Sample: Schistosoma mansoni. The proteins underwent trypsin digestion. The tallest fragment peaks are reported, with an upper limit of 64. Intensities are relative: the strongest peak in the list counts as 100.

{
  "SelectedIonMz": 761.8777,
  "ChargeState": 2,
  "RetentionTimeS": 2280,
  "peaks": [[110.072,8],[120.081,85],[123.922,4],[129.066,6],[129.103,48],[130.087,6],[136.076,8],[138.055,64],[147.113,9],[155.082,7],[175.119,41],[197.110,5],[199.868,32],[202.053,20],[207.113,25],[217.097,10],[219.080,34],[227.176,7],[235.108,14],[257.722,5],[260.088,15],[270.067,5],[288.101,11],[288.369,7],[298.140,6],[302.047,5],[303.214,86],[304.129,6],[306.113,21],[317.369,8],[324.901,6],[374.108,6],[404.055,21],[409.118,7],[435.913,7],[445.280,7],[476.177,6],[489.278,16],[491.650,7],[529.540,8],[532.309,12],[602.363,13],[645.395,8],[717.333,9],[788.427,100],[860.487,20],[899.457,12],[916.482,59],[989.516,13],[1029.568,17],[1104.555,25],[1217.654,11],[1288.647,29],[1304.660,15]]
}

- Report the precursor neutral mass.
  The m/z less the proton mass (1.00728), all multiplied by 2, is 1521.741 Da.

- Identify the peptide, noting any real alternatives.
  AM[+15.9949]SLDETNLSAQVK - 99%

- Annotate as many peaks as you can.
  129.10: y1-H2O, 130.09: y1-NH3, 147.11: y1, 155.08: b2-CH4SO, 219.08: b2, 288.10: b3-H2O, 306.11: b3, 445.28: y4, 532.31: y5, 645.40: y6, 860.49: y8, 1104.56: y10, 1304.66: y12
Likely also present: FSSGDLQGELADKR [z=2] - 175.12: y1, 235.11: b2, 303.21: y2, 489.28: y4, 602.36: y5, 788.43: y7, 916.48: y8, 1029.57: y9, 1288.65: y12